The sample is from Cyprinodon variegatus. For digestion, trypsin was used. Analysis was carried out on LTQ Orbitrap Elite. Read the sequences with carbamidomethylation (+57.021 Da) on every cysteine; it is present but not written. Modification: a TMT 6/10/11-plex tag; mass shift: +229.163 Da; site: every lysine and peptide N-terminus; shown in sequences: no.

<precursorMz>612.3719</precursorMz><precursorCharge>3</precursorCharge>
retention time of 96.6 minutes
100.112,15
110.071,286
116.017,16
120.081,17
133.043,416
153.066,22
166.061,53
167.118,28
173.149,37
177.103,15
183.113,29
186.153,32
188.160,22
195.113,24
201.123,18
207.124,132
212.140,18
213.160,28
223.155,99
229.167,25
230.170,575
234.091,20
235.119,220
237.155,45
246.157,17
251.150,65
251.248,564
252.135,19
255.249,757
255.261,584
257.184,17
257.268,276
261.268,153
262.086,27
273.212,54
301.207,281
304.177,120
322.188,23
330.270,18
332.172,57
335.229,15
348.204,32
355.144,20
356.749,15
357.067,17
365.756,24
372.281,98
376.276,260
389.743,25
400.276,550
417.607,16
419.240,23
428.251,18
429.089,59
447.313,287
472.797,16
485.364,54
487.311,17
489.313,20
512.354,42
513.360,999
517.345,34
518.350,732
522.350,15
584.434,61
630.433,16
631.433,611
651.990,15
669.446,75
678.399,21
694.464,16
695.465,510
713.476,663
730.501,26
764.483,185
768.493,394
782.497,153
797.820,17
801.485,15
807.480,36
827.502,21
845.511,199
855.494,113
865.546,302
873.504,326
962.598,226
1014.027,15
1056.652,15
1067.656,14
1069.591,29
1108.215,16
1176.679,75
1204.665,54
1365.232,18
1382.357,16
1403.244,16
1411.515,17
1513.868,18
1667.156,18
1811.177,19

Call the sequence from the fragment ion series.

The neutral mass calculated from the precursor m/z 612.3719 and charge 3+ is 1834.094 Da.

y-ion ladder, read starting at the C-terminus, from H2O plus a proton (19.018):
y1 376.276: +357.258 = K(+229.16)
y2 447.313: +71.037 = A
y3 518.350: +71.037 = A
y4 631.433: +113.083 = L/I
y5 768.493: +137.060 = H
y6 865.546: +97.053 = P
y7 962.598: +97.052 = P
Delta (MH+ - last y): 872.50 = a stretch that the mass alone does not identify

b-ion series, N-terminus onward, starting at 1.007 (a proton):
b1 301.207: +300.200 = A with the terminal +229.16
b2 400.276: +99.069 = V
b3 513.360: +113.084 = L/I
b5 713.476: +200.116 = a mass that would fit L/I + S, or T + V
b6 873.504: +160.028 = C(+57.02)
b? 1204.665: +331.161 = a stretch that the mass alone does not identify

What the steps support is AVL[200.116]CPPHLAAK; they leave the rest open. L = Leu or Ile.

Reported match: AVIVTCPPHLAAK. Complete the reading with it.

- VT: calculated 200.116, observed 200.116
Total: 1834.090 Da calculated, 1834.094 Da from the precursor.

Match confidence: high
Assignments:
ion	m/z
immonium H	110.071
immonium C(cam)	133.043
PP-CO internal	167.118
VT-H2O internal	183.113
PP internal	195.113
VT internal	201.123
PH-CO internal	207.124
VI internal	213.160
HL-CO internal	223.155
cleaved tag	230.170
TC-CO internal	234.091
PH internal	235.119
HL internal	251.150
TC internal	262.086
a1	273.212
b1	301.207
HLA internal	322.188
PPH internal	332.172
PHL internal	348.204
CPP internal	355.144
a2	372.281
y1	376.276
b2	400.276
PHLA internal	419.240
y2	447.313
a3	485.364
b3	513.360
y3	518.350
y4	631.433
b5-H2O	695.465
b5	713.476
y5	768.493
a6	845.511
b6-H2O	855.494
y6	865.546
b6	873.504
y7	962.598
a9	1176.679
b9	1204.665